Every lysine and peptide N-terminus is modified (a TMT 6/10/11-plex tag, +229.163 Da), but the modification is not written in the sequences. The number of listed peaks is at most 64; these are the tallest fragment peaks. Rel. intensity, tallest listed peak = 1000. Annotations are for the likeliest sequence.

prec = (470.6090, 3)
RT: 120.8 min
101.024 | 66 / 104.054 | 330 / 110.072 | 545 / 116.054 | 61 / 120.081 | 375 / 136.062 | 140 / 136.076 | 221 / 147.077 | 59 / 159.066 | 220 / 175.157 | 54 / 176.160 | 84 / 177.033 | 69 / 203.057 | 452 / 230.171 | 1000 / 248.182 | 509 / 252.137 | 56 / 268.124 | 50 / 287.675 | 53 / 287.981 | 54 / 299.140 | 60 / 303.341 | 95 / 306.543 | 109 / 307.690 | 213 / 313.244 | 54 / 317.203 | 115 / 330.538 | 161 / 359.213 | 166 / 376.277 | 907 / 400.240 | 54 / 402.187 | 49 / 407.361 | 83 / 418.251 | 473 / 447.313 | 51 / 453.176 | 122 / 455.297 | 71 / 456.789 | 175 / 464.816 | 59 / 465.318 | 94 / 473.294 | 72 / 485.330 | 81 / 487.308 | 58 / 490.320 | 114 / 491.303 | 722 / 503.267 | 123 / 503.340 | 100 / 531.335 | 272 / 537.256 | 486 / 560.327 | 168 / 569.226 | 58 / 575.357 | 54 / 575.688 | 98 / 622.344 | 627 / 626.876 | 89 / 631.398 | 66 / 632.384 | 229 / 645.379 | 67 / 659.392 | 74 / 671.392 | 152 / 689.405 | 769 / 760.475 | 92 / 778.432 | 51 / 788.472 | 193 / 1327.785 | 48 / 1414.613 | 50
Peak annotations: 230.171 = whole tag; 376.277 = y1; 689.405 = b5; 491.303 = y2; 622.344 = y3; 418.251 = b2; 104.054 = imm. M; 531.335 = b3; 632.384 = b4; 788.472 = b6; 671.392 = b5-H2O; 317.203 = b1; 503.340 = a3; 760.475 = a6; 473.294 = y2-H2O; 400.240 = b2-H2O; 778.432 = y5
Ranked matches:
1. STITGVMDK [0.99]
Modifications: only the fixed ones
Theoretical neutral mass: 1408.8001 Da
Precursor mass error: +3.6 ppm
Share of listed intensity explained: 50%
Bonds covered: 8 of 8
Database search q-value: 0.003
Organism: Homo sapiens
Neutral mass: 1408.805 Da
Specificity: one end was not made by the enzyme

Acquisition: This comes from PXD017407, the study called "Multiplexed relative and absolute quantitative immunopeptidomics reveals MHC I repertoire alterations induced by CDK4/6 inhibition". The origin of the sample is Homo sapiens. Experimental condition: strain: SK-MEL-28; material: cultured cells; extract: MHC class I immunoprecipitated peptides. Enzymatic digestion was performed using trypsin. MS/MS on Q Exactive HF, fragmentation by HCD.